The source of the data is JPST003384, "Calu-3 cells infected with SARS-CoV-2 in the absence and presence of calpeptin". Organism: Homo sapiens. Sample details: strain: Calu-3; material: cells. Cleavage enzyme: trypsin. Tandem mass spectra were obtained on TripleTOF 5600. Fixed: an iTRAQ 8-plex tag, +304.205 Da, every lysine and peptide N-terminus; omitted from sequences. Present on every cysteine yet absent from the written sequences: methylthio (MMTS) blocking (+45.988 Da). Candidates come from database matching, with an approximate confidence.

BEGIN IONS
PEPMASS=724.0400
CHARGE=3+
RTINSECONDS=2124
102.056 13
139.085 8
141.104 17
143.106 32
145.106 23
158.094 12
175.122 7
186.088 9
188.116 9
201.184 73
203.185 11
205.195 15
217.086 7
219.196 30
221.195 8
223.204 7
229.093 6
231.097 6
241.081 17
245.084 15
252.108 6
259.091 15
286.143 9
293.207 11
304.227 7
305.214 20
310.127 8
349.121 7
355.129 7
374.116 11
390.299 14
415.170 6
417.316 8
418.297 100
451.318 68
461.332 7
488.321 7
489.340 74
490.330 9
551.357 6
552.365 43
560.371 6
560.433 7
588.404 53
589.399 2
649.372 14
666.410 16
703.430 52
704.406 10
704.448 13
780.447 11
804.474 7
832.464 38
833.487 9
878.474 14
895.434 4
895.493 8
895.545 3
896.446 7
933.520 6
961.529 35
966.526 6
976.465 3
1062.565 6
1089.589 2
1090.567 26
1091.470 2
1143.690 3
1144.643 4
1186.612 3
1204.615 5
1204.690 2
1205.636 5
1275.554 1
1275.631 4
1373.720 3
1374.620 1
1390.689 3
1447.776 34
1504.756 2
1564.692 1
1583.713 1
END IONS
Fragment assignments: 102.056 (immonium E), 158.094 (internal-NA-28), 186.088 (internal-NA), 229.093 (internal-NN), 231.097 (internal-EE-28), 241.081 (internal-EE-18), 259.091 (internal-EE), 286.143 (internal-AVD), 305.214 (tag ion), 390.299 (a1), 418.297 (b1), 451.318 (y1), 461.332 (a2), 489.340 (b2), 552.365 (y2), 588.404 (b3), 649.372 (y3-17), 666.410 (y3), 703.430 (b4), 780.447 (y4), 804.474 (a5), 832.464 (b5), 895.493 (y5), 933.520 (a6), 961.529 (b6), 966.526 (y6), 1062.565 (y7-18), 1090.567 (b7), 1186.612 (b8-18), 1204.615 (b8), 1275.631 (b9), 1390.689 (b10), 1564.692 (y11-18)
Possible sequences:
1) LAVDEEENADNNTK	0.99
Modifications: only the fixed ones | Intensity explained: 59% | Bond coverage: 13 of 13 | Source protein: Transferrin receptor protein 1 (TFRC, P02786) | Location: 40-53 | Protein's organism: Homo sapiens | Precursor neutral mass: 2169.098 Da | Order not shown by the fragments: none